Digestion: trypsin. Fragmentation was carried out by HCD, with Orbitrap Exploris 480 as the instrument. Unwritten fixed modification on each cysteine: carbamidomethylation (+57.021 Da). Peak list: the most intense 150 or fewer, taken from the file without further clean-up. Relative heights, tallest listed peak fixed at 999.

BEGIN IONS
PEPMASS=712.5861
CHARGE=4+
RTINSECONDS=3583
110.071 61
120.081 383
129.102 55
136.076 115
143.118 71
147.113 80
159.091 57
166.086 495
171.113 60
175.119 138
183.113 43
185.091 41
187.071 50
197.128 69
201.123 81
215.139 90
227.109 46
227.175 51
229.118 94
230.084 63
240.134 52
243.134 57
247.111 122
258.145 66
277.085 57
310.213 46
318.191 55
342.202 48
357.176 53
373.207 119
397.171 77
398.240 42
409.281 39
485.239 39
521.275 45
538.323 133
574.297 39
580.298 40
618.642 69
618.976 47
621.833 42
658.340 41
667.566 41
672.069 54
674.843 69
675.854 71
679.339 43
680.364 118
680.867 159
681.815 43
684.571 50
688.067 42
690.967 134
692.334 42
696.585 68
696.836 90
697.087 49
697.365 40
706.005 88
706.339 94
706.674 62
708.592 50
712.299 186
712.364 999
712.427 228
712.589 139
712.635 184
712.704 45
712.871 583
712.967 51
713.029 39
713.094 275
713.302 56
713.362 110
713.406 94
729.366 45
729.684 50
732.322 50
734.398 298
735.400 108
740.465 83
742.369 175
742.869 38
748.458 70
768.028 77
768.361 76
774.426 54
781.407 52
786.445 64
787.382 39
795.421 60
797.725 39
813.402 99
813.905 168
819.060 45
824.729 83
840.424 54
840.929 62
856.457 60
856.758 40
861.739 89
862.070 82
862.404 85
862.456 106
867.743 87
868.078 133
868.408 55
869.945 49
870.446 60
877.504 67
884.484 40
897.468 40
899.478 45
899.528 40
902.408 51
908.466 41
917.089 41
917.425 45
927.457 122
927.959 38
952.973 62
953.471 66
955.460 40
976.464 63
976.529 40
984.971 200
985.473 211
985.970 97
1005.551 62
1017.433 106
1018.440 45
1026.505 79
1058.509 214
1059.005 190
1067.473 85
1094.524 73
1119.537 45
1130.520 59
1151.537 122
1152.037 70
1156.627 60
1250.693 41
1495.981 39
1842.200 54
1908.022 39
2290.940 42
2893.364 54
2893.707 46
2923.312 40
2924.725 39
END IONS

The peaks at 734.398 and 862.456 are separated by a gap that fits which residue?
The step is 128.058; glutamine (Q) has residue mass 128.059 and matches it.

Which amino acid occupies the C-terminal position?
R = arginine.

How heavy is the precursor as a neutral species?
Neutral mass = 4 × (m/z − 1.00728) = 2846.315 Da.

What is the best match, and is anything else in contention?
1) VM(+15.99)EGLDAFDDLM(+15.99)QHTHIQPWYLR 99%

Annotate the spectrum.
175.119,y1 +R
734.398,y5
862.456,y6 +Q
675.854,y10++
813.402,y12++ +M(+15.99)Q
869.945,y13++ +L
580.298,y13+++
927.457,y14++ +D
618.642,y14+++
984.971,y15++ +D
1058.509,y16++ +F
706.005,y16+++
729.684,y17+++ +A
1151.537,y18++ +D
768.028,y18+++
824.729,y20+++ +GL
867.743,y21+++ +E
247.111,b2 +VM(+15.99)
732.322,b7
781.407,y12-CH4SO++
952.973,y15-CH4SO++
976.464,y15-NH3++
1026.505,y16-CH4SO++
1119.537,y18-CH4SO++
183.113,b2-CH4SO
696.585,precursor-CH4SO++++
712.589,precursor++++
357.176,internal GLDA
110.071,immonium H
120.081,immonium F
136.076,immonium Y
159.091,immonium W
618.976,y14+++ iso1
696.836,precursor-CH4SO++++ iso1
697.087,precursor-CH4SO++++ iso2
706.339,y16+++ iso1
706.674,y16+++ iso2
735.400,y5 iso1
768.361,y18+++ iso1
813.905,y12++ iso1
868.078,y21+++ iso1
868.408,y21+++ iso2
870.446,y13++ iso1
927.959,y14++ iso1
953.471,y15-CH4SO++ iso1
985.473,y15++ iso1
985.970,y15++ iso2
1059.005,y16++ iso1
1152.037,y18++ iso1

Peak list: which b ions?
b2 and b7.